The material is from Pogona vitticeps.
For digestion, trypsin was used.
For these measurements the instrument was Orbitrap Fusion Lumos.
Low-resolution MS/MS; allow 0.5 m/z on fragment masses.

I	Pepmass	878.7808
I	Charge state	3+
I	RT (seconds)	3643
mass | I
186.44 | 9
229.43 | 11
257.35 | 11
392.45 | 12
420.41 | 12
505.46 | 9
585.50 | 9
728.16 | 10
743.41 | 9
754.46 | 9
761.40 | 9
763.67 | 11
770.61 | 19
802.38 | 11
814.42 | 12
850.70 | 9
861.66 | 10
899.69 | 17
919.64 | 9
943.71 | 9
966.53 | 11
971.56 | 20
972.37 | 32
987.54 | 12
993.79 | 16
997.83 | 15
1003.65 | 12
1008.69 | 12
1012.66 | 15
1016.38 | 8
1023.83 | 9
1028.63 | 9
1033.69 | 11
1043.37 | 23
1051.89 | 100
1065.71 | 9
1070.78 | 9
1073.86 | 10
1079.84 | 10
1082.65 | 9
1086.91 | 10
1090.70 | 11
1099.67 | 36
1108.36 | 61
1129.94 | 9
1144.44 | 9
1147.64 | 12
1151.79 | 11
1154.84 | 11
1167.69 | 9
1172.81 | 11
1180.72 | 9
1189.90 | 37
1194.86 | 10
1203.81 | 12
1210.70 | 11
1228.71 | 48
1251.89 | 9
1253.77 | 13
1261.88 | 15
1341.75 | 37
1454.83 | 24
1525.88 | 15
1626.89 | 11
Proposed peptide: GAGAYIC(cam)GEETALIESLEGKQGKPR
Reliability: 99%
Mods: carbamidomethylation on C7; Chemical formula: C112H184N32O39S; Theoretical neutral mass: 2633.3119 Da; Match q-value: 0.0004; Protein's organism: Pogona vitticeps
Assignments:
* 1051.89 = y19++
* 1108.36 = y20++
* 1228.71 = y11
* 1341.75 = y12
* 1189.90 = y21++
* 1099.67 = y10
* 1454.83 = y13
* 971.56 = y18++
* 770.61 = y7
* 899.69 = y8
* 1525.88 = y14
* 1012.66 = y9
* 1253.77 = y23++
* 1210.70 = y11-H2O
* 763.67 = y14++
* 229.43 = y4++
* 1626.89 = y15
* 728.16 = y13++
* 585.50 = y5
* 1082.65 = y10-NH3
* 754.46 = y14-H2O++
* 1180.72 = y21-H2O++ or b12